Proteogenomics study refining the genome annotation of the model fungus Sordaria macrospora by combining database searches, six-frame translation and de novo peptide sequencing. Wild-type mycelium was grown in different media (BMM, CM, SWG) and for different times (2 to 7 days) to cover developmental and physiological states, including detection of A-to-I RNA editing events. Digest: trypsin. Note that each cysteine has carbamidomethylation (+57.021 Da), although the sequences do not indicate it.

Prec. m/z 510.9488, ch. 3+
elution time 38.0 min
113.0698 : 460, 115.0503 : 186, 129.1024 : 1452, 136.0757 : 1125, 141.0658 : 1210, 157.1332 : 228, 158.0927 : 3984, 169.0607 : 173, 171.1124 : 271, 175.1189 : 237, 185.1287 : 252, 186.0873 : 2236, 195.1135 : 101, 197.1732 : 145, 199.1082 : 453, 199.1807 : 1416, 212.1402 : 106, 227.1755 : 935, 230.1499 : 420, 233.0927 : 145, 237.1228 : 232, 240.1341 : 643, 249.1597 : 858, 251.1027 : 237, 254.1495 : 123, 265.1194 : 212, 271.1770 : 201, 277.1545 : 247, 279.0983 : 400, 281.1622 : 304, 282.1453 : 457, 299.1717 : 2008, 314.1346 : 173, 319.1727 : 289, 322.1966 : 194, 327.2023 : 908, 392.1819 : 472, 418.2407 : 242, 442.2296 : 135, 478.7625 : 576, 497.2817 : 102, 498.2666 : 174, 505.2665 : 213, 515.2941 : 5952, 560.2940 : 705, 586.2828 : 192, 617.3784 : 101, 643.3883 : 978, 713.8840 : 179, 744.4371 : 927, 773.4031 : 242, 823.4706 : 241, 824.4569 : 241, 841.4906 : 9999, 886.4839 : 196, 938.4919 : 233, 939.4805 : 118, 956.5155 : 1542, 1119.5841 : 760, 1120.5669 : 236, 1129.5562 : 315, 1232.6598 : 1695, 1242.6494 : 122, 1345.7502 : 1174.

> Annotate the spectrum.
175.12 [y1] | 319.17 [y3] | 418.24 [y4] | 515.29 [y5] | 643.39 [y6] | 322.20 [y6(2+)] | 744.44 [y7] | 841.49 [y8] | 956.52 [y9] | 478.76 [y9(2+)] | 1119.58 [y10] | 560.29 [y10(2+)] | 1232.66 [y11] | 1345.75 [y12] | 186.09 [b2] | 299.17 [b3] | 497.28 [y5-H2O] | 498.27 [y5-NH3] | 824.46 [y8-NH3] | 169.06 [b2-NH3] | 281.16 [b3-H2O] | 282.15 [b3-NH3] | 158.09 [a2] | 271.18 [a3] | 157.13 [int AL-CO] | 171.11 [int PT-CO] | 185.13 [int AL] | 199.11 [int PT] | 199.18 [int LL-CO] | 212.14 [int TK-H2O] | 227.18 [int LL] | 230.15 [int TK] | 249.16 [int LY-CO] | 251.10 [int YD-CO] | 254.15 [int PVG] | 277.15 [int LY] | 279.10 [int YD] | 314.13 [int DPT] | 327.20 [int PTK] | 392.18 [int LYD] | 442.23 [int DPTK] | 505.27 [int LLYD] | 136.08 [Y immonium]

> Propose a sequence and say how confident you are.
NALLYDPTKPVGSR
P(correct): 0.99
Competing matches: none